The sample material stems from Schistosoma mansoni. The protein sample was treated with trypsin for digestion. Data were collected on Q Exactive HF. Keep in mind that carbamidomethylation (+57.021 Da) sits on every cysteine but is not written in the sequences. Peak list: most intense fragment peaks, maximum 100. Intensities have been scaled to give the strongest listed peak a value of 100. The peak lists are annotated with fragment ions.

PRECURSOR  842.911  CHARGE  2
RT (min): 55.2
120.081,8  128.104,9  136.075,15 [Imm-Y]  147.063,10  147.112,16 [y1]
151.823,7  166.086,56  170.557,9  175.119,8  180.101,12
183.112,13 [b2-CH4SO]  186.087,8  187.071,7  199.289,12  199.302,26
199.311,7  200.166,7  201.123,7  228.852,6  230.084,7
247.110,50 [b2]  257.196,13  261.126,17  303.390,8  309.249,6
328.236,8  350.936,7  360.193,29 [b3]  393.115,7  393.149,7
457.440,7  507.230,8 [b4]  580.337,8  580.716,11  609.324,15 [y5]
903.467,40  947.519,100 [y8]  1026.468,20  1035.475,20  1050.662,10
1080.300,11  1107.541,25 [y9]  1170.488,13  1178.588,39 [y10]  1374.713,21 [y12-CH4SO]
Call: VM(ox)LM(ox)ACPQLGELYK
Probability: 99%
PTMs: oxidation on M2 and oxidation on M4
Chemical formula: C73H121N17O22S3
Intensity explained: 44%
From protein: Putative p30 dbc protein (G4VSY1)
Position in protein: 201-214
Species: Schistosoma mansoni
Precursor neutral mass: 1683.807 Da